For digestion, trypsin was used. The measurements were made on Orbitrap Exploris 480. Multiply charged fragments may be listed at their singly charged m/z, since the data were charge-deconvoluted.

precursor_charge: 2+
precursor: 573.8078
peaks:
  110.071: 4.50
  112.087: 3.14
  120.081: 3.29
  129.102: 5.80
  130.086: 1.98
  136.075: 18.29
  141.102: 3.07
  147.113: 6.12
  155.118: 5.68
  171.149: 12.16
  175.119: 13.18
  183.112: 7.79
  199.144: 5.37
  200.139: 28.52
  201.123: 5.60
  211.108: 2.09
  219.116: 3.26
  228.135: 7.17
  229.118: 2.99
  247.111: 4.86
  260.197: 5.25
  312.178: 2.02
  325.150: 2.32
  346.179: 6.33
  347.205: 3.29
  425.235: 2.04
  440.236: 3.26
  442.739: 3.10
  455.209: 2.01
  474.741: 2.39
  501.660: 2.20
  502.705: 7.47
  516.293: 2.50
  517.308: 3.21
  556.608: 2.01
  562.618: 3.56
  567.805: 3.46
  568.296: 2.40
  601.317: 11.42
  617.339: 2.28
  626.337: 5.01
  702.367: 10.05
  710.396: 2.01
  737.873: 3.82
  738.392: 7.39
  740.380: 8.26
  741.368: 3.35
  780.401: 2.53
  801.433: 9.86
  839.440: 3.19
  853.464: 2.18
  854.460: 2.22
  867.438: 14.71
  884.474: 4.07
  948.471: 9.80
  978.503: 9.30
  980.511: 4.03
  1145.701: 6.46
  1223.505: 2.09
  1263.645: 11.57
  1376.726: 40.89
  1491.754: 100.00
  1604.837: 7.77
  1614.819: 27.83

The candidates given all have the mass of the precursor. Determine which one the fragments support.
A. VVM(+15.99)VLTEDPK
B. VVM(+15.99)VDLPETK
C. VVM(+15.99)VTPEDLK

Best fit: C

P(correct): 99%
Assignments:
147.113 y1
260.197 y2
601.317 y5
702.367 y6
801.433 y7
948.471 y8
474.741 y8²⁺
199.144 b2
346.179 b3
129.102 y1-H2O
130.086 y1-NH3
884.474 y8-CH4SO
442.739 y8-CH4SO²⁺
171.149 a2